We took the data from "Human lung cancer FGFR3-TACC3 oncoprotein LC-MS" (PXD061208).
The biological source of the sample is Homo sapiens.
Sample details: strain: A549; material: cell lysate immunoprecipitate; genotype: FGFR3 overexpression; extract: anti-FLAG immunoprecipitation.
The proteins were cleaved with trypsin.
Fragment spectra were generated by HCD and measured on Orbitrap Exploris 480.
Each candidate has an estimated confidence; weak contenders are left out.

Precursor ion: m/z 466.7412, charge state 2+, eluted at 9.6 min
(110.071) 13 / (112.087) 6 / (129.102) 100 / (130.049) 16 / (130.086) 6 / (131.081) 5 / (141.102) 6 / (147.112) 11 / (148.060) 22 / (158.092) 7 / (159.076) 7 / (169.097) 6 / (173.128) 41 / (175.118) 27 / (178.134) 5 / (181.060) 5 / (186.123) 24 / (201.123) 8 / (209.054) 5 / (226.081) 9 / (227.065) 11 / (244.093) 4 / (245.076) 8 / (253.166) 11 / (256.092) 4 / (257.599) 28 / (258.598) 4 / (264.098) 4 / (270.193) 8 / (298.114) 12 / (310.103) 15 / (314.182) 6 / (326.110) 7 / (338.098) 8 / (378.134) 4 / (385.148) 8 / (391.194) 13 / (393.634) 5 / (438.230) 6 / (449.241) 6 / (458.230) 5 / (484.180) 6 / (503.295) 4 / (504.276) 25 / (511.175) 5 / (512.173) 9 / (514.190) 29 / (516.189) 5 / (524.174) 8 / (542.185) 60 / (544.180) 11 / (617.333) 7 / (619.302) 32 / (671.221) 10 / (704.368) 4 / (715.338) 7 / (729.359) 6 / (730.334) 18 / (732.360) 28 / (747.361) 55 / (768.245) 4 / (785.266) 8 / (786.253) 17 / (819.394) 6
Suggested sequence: GKQDISER 0.99
Mods: none
Chemical formula: C37H65N13O15
Precursor mass error: -4.8 ppm
Protein: Ras GTPase-activating protein nGAP (RASAL2, Q9UJF2)
Position in protein: 464-471
Organism: Homo sapiens
Neutral mass: 931.468 Da
Order taken from the database: S6-E7
Matched peaks:
112.087 → Imm-R-17
158.092 → y1-17
169.097 → b2-17
175.118 → y1
186.123 → b2
314.182 → b3
391.194 → y3
438.230 → y7^2
458.230 → prec-17^2
504.276 → y4
619.302 → y5
730.334 → y6-17
747.361 → y6